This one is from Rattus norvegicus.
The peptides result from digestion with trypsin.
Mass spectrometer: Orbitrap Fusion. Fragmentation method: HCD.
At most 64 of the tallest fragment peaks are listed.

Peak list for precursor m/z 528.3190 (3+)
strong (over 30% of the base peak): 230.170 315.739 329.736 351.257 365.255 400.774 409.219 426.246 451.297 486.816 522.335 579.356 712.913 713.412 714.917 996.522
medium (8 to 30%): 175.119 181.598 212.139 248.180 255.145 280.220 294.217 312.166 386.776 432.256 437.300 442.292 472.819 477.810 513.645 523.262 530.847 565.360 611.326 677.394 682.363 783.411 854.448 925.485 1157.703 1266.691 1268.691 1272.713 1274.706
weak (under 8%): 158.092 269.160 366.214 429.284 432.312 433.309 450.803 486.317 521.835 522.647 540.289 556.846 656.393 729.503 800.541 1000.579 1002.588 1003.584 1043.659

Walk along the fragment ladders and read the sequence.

Precursor record: m/z 528.3190 | charge 3+ | neutral mass 1581.935 Da.

y series, read from the C-terminus, beginning at water plus a proton (19.018):
y1 175.119: +156.101 = R
y? 426.246: +251.127 = an unassigned stretch
y? 540.289: +114.043 = N
y? 611.326: +71.037 = A
y? 682.363: +71.037 = A
y? 783.411: +101.048 = T
y? 854.448: +71.037 = A
y? 925.485: +71.037 = A
y? 996.522: +71.037 = A
From the end of the y ladder to the whole peptide (MH+): 586.42 = K(+229.16) with the terminal +229.16

b series, read from the N-terminus, beginning at a proton (1.007):
b? 729.503: +728.496 = an unassigned stretch
b? 800.541: +71.038 = A
b? 1043.659: +243.118 = maybe G + W, or R + S; order not shown
b? 1157.703: +114.044 = N

That gives (tmt)-K(tmt)AAATAAN{251.127}R; these steps do not settle the rest.

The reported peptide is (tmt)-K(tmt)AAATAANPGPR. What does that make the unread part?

251.127: PGP, 251.127 by calculation
Total: 1581.936 Da calculated, 1581.935 Da from the precursor.

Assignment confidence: 99%
Interpreted peaks: 158.092 y(1)-NH3 | 175.119 y(1) | 230.170 whole tag | 255.145 y(2)-NH3 | 294.217 b(1)++ | 312.166 y(3)-NH3 | 329.736 b(2)++ | 365.255 b(3)++ | 400.774 b(4)++ | 409.219 y(4)-NH3 | 426.246 y(4) | 442.292 b(5)-H2O++ | 451.297 b(5)++ | 477.810 b(6)-H2O++ | 486.816 b(6)++ | 522.335 b(7)++ | 522.647 p-NH3+++ | 523.262 y(5)-NH3 | 540.289 y(5) | 579.356 b(8)++ | 611.326 y(6) | 656.393 b(10)++ | 682.363 y(7) | 729.503 b(3) | 783.411 y(8) | 800.541 b(4) | 854.448 y(9) | 925.485 y(10) | 996.522 y(11) | 1043.659 b(7) | 1157.703 b(8)